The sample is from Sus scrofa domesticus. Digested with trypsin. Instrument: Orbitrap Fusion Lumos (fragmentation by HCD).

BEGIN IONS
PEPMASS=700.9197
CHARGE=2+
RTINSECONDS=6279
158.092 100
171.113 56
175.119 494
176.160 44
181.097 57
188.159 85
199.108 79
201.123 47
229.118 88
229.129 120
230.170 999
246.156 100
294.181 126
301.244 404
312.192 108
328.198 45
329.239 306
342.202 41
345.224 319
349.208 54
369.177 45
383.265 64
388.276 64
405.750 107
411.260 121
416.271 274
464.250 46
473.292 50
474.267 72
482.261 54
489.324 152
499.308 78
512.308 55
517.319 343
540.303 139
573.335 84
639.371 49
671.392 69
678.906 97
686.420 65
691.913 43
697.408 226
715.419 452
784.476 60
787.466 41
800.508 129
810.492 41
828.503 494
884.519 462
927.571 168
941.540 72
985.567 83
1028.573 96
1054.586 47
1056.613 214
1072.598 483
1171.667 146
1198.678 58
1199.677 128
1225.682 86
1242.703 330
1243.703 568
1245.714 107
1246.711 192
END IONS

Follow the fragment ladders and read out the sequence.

Precursor (2+) at m/z 700.9197: neutral mass 1399.825 Da.

y-ion series, C-terminus onward, starting at 19.018 (water plus a proton):
y1 175.119: +156.101 = R
y2 246.156: +71.037 = A
y3 345.224: +99.068 = V
y4 474.267: +129.043 = E
y5 573.335: +99.068 = V
y6 686.420: +113.085 = L/I
y7 787.466: +101.046 = T
y8 884.519: +97.053 = P
y9 985.567: +101.048 = T
y10 1072.598: +87.031 = S
Step from the final y ion to the whole peptide (MH+): 328.23 = V with the terminal +229.16

b series | from N-terminus | start H+ (1.007):
b1 329.239: +328.232 = V with the terminal +229.16
b2 416.271: +87.032 = S
b3 517.319: +101.048 = T
b5 715.419: +198.100 = a gap that may be P + T (this step gives no order)
b6 828.503: +113.084 = L/I
b7 927.571: +99.068 = V
b8 1056.613: +129.042 = E
Going from the last b ion to the whole peptide (MH+ minus water): 326.21 = a gap (residues unknown)

Match: [+229.1629]-VSTPTLVEVAR, calculated mass 1399.824 Da. Caveat: nothing in these steps tells L from I.

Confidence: confident, 99%
Identified fragments:
158.09 y1-NH3
171.11 internal VA
175.12 y1
181.10 internal TP-H2O
199.11 internal TP
201.12 internal VE-CO
229.12 internal VE
229.13 y2-NH3
230.17 tag ion
246.16 y2
294.18 internal PTL-H2O
301.24 a1
312.19 internal PTL
328.20 y3-NH3
329.24 b1
342.20 internal LVE
345.22 y3
388.28 a2
411.26 internal PTLV
416.27 b2
474.27 y4
489.32 a3
499.31 b3-H2O
517.32 b3
540.30 internal PTLVE
573.34 y5
639.37 internal PTLVEV
686.42 y6
691.91 precursor-H2O²⁺
697.41 b5-H2O
715.42 b5
787.47 y7
800.51 a6
810.49 b6-H2O
828.50 b6
884.52 y8
927.57 b7
985.57 y9
1054.59 y10-H2O
1056.61 b8
1072.60 y10